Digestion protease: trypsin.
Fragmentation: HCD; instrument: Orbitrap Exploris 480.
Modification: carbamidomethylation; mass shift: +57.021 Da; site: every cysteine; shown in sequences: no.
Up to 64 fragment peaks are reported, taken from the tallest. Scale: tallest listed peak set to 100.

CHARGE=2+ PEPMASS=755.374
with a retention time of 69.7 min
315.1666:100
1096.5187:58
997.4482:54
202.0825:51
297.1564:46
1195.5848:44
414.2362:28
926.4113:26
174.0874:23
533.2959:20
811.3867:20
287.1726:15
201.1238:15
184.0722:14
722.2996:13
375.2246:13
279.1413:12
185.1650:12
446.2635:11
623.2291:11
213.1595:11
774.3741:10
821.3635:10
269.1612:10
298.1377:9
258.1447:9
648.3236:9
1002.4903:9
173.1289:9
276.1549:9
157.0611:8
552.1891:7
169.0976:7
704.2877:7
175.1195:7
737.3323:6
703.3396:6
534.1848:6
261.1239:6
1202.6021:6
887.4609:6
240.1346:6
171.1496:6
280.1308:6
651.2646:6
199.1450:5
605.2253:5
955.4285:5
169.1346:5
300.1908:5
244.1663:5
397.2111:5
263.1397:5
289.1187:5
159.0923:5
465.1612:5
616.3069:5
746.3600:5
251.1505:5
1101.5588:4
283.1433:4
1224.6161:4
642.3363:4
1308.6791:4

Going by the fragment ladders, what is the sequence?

The precursor sits at m/z 755.374 with charge 2+, so the neutral mass is 1508.733 Da.

The y ions, taken from the C-terminus, build up from water plus a proton (19.018):
y2 276.1549: +257.1371 = a gap consistent with E + K, or R + T
y3 375.2246: +99.0697 = V
y4 446.2635: +71.0389 = A
y5 533.2959: +87.0324 = S
y6 648.3236: +115.0277 = D
y7 811.3867: +163.0631 = Y
y8 926.4113: +115.0246 = D
y9 997.4482: +71.0369 = A
y10 1096.5187: +99.0705 = V
y11 1195.5848: +99.0661 = V
y12 1308.6791: +113.0943 = L/I
Delta (MH+ - last y): 201.06 = a gap consistent with N + S

Reading from the N-terminal end, the b series starts at a proton (1.007):
b2 202.0825: +201.0752 = a gap consistent with N + S
b3 315.1666: +113.0841 = L/I
b4 414.2362: +99.0696 = V

Partial sequence: <gap 201.0752>LVVADYDSAV<gap 257.1371>. Each L may be isoleucine.

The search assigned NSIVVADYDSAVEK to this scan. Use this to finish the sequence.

201.0752 Da is NS, whose residues add up to 201.075.
257.1371 Da is EK, whose residues add up to 257.138.
Total: 1508.736 Da calculated, 1508.733 Da from the precursor.

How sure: 0.99
Explained peaks: y2 +EK 276.15, y3 +V 375.22, y4 +A 446.26, y5 +S 533.30, y6 +D 648.32, y7 +Y 811.39, y8 +D 926.41, y9 +A 997.45, y10 +V 1096.52, y11 +V 1195.58, y12 +I 1308.68, b2 +NS 202.08, b3 +I 315.17, b4 +V 414.24, y2-H2O 258.14, b2-H2O 184.07, b3-H2O 297.16, b3-NH3 298.14, b4-NH3 397.21, a2 174.09, a3 287.17, internal VV-CO 171.15, internal SI-CO 173.13, internal IV-CO 185.17, internal VV 199.15, internal SI 201.12, internal IV 213.16, internal SIV 300.19, internal ADYD 465.16